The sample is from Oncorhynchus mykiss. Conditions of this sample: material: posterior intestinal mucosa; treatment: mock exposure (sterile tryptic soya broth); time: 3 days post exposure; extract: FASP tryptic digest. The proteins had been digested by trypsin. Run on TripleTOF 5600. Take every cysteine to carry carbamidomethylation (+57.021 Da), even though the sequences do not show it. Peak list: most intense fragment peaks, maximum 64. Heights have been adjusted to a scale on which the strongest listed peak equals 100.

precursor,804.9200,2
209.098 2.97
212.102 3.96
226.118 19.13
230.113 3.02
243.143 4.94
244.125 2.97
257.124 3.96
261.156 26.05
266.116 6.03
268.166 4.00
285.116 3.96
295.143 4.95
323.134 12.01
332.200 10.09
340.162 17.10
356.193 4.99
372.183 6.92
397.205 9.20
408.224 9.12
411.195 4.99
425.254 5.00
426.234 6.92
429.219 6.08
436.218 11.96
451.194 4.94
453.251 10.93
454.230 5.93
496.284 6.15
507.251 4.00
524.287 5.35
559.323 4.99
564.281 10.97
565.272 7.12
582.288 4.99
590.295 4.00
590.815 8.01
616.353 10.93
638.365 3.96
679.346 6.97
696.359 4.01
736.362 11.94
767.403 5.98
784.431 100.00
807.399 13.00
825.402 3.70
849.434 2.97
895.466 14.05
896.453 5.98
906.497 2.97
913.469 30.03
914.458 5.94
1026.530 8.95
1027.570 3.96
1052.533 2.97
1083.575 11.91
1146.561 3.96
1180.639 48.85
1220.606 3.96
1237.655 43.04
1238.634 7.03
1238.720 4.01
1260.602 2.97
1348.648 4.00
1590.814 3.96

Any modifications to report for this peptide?
No, none to report.

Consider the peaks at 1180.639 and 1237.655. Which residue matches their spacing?
gap=57.016; residue=glycine (G); residue mass=57.021

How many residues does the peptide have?
It contains 17 residues.

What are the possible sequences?
ATAQGPGLEPAGNIANK (confidence 99%)

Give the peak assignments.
{"internal GPG": 212.102, "b3-18": 226.118, "y2-18": 243.143, "b3": 244.125, "internal AQG": 257.124, "y2": 261.156, "internal PGL": 268.166, "internal QGPG": 340.162, "internal AGNI": 356.193, "b4": 372.183, "internal PGLE": 397.205, "b5-18": 411.195, "y5": 559.323, "b7-18": 565.272, "y12^2": 590.815, "y6": 616.353, "b8-17": 679.346, "b8": 696.359, "y8-17": 767.403, "y8": 784.431, "b9-18": 807.399, "b9": 825.402, "y9-18": 895.466, "y9-17": 896.453, "y9": 913.469, "y11": 1083.575, "b13-18": 1146.561, "y12": 1180.639, "y13-17": 1220.606, "y13": 1237.655, "b14-17": 1260.602}

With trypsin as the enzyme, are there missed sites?
Zero missed sites.